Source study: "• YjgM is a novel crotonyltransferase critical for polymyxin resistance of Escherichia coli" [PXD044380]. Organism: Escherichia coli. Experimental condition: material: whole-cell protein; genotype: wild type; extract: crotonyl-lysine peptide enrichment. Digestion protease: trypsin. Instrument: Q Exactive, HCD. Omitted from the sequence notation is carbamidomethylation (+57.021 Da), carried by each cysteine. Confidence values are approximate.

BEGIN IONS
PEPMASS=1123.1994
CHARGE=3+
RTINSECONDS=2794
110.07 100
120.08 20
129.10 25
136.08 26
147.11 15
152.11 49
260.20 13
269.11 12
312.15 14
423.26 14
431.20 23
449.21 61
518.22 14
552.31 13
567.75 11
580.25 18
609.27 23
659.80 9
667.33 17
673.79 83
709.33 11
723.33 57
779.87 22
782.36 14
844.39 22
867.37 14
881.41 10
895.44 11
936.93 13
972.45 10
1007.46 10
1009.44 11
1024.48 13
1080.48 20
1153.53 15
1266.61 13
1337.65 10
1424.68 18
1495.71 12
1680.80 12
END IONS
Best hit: DK[Crotonyl]HMTADAAAHEVIEGQASALEELDDEYLK (probable, 90%)
PTMs: crotonylation on K2
Elemental formula: C144H223N37O54S
Monoisotopic mass: 3366.5562 Da
Intensity explained: 84%
Bond coverage: 23 of 29
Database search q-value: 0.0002
Protein: Phosphoenolpyruvate-protein phosphotransferase (ptsI, P08839)
Protein's organism: Escherichia coli
Annotated peaks: 110.07 is imm(H) | 129.10 is y1-H2O | 136.08 is imm(Y) | 147.11 is y1 | 260.20 is y2 | 269.11 is internal HM | 312.15 is b2 | 423.26 is y3 | 431.20 is b3-H2O | 449.21 is b3 | 580.25 is b4 | 609.27 is b11++ | 667.33 is y5 | 673.79 is b12++ | 723.33 is b13++ | 779.87 is b14++ | 782.36 is y6 | 844.39 is b15++ | 867.37 is b7 | 895.44 is y7 | 936.93 is b17++ | 972.45 is b18++ | 1007.46 is y8-NH3 | 1009.44 is b9 | 1024.48 is y8 | 1080.48 is b10 | 1153.53 is y9 | 1266.61 is y10 | 1337.65 is y11 | 1424.68 is y12 | 1495.71 is y13 | 1680.80 is y15